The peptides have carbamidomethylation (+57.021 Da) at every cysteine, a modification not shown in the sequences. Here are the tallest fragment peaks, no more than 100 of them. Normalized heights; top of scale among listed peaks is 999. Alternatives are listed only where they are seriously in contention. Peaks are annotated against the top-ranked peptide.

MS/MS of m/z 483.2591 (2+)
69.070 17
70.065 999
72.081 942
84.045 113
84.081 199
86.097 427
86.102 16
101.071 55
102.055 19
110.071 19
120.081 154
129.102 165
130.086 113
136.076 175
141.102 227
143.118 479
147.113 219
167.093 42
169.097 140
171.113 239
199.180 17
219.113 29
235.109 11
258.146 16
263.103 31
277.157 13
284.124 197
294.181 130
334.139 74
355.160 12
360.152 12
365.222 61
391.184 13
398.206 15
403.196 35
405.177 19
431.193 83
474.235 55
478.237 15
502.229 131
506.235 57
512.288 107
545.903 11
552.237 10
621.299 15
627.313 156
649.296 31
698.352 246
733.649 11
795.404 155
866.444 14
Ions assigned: 147.113 [y1 +K], 294.181 [y2 +F], 365.222 [y3 +A], 512.288 [y4 +F], 627.313 [y5 +D], 698.352 [y6 +A], 795.404 [y7 +P], 398.206 [y7^2+], 866.444 [y8 +A], 171.113 [b2 +VA], 129.102 [y1-H2O], 130.086 [y1-NH3], 277.157 [y2-NH3], 143.118 [a2], 141.102 [int. AP-CO], 169.097 [int. AP], 219.113 [int. FA], 235.109 [int. DF-CO], 263.103 [int. DF], 284.124 [int. PAD], 334.139 [int. ADF], 355.160 [int. APAD], 405.177 [int. ADFA], 431.193 [int. PADF], 502.229 [int. PADFA], 649.296 [int. PADFAF], 70.065 [P immonium], 72.081 [V immonium], 84.081 [K-NH3 immonium], 120.081 [F immonium]
Best match: VAPADFAFK, very high
Chemical formula: C47H68N10O12; Monoisotopic mass: 964.5018 Da; Precursor error: +1.9 ppm; Cleavages seen: 8 of 8; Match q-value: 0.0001; Observed mass: 964.504 Da

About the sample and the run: Experimental condition: organism: Helicobacter pylori. Protein digestion was performed with trypsin.